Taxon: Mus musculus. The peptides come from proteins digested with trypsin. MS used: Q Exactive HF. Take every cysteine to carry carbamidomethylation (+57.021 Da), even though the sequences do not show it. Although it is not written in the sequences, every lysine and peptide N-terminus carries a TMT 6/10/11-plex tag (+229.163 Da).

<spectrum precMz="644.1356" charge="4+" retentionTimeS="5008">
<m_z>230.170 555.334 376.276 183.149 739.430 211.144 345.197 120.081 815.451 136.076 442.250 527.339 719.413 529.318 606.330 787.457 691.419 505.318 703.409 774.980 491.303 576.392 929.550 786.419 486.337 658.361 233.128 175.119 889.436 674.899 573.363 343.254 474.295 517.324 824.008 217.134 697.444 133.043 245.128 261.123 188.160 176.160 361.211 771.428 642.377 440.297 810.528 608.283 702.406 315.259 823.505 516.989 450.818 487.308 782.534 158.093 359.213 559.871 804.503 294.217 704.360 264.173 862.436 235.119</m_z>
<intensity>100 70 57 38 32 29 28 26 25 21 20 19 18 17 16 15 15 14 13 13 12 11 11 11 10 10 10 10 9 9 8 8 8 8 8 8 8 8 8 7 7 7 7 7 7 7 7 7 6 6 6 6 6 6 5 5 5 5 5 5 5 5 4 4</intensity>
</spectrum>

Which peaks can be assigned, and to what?
  376.276 y1 +K
  505.318 y2 +E
  642.377 y3 +H
  739.430 y4 +P
  774.980 y9^2
  516.989 y9^3
  823.505 y10^2 +P
  345.197 b1 +D
  442.250 b2 +P
  555.334 b3 +I
  815.451 b5 +PY
  487.308 y2-18
  361.211 y4-18^2
  527.339 a3
  787.457 a5
  697.444 internal-PLEK
  810.528 internal-PLEKL
  136.076 Imm-Y
  230.170 whole tag
  517.324 y9^3+i
  824.008 y10^2+i

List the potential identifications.
DPIPYLPPLEKLPHEK (99%)

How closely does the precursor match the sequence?
Calculation gives m/z 644.1382, hence an error of -4.1 ppm.